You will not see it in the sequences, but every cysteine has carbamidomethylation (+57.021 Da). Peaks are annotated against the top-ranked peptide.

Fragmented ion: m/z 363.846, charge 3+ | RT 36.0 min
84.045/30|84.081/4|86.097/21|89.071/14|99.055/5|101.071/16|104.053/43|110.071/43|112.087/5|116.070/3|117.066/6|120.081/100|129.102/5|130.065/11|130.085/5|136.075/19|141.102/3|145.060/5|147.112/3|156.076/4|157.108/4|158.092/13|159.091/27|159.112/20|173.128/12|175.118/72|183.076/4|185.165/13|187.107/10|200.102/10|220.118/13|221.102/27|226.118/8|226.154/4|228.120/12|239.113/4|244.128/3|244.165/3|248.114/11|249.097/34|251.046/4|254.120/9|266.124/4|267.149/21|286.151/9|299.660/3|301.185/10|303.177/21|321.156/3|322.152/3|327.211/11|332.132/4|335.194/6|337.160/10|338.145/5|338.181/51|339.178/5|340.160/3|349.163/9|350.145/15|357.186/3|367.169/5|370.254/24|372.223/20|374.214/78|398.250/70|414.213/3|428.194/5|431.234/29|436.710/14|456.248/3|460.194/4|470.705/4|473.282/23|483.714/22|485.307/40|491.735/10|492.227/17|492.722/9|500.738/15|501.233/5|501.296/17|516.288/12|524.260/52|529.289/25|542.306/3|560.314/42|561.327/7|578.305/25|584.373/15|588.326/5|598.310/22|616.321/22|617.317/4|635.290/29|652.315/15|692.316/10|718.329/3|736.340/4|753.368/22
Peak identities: 84.045 (Q-NH3 immonium), 101.071 (Q immonium), 110.071 (H immonium), 112.087 (R-NH3 immonium), 136.075 (Y immonium), 157.108 (y1-H2O), 158.092 (y1-NH3), 159.091 (W immonium), 175.118 (y1), 183.076 (b2-NH3), 200.102 (b2), 254.120 (y3-NH3++), 321.156 (y2-NH3), 337.160 (b3), 338.181 (y2), 349.163 (int QHT-H2O), 367.169 (int QHT), 436.710 (y6-H2O++), 500.738 (y7-H2O++), 501.233 (y7-NH3++), 524.260 (y3), 635.290 (y4-NH3), 652.315 (y4), 736.340 (y5-NH3), 753.368 (y5)
Interpretation: AQHTQWYR (0.99)
Theoretical neutral mass: 1088.5152 Da
Share of listed intensity explained: 30%
Backbone bonds with an ion: 6 of 7
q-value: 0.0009
Protein match: Rab11 family-interacting protein 5 (Rab11fip5, Q8R361)
Protein positions: 140-147
Organism: Mus musculus
Residues the ladder does not order: A1-Q2
Probably co-isolated: RVAAMSVAQR (3+), giving 303.177 (y2), 327.211 (b3), 374.214 (y3), 398.250 (b4), 473.282 (y4), 529.289 (b5), 560.314 (y5), 616.321 (b6)

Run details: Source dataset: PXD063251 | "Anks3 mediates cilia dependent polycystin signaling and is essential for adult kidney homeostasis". The biological source of the sample is Mus musculus. Conditions of this sample: strain: Pkd1 flox/flox; Pax8rtTA; TetOCre; material: primary kidney cell culture; extract: anti-Anks3 immunoprecipitate, 75 kDa gel band. Digested with trypsin. Instrument = Q Exactive Plus.